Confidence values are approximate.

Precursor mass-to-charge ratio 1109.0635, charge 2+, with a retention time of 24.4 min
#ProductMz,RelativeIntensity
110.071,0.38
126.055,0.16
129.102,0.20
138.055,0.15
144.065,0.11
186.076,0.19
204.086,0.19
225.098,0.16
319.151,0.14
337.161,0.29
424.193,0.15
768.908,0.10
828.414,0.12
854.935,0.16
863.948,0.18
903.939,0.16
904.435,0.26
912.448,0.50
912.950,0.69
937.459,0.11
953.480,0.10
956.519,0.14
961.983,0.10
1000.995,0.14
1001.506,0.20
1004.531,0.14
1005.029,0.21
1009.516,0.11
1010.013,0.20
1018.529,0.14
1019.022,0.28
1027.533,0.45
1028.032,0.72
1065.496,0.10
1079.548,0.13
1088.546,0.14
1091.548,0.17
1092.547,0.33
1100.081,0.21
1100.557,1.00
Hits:
- AQHSKEFYNRKYRDVLY	confident
Modifications: none
Elemental formula: C101H149N29O28
Calculated mass: 2216.1127 Da
Mass error: -0.1 ppm
Matched intensity: 54%
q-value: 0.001
Protein: Flightin-like (LOC113472242, A0A3Q0JH59)
Observed mass: 2216.112 Da
Residues whose order the peaks leave open: A1-Q2, K5-E6, F7-R10, K11-R13
Ions assigned:
956.52 → y7
768.91 → y11(2+)
1009.52 → y15(2+)
337.16 → b3 +AQH
424.19 → b4 +S
854.94 → b13(2+)
912.45 → b14(2+) +D
961.98 → b15(2+) +V
1018.53 → b16(2+) +L
1001.00 → y15-NH3(2+)
319.15 → b3-H2O
903.94 → b14-NH3(2+)
1010.01 → b16-NH3(2+)
1100.56 → precursor-NH3(2+)
225.10 → internal HS
110.07 → imm(H)
904.44 → b14-NH3(2+) 13C
912.95 → b14(2+) 13C
1019.02 → b16(2+) 13C

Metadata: The sample material stems from Diaphorina citri. The peptides were measured without protease digestion. Spectra from Orbitrap Fusion Lumos.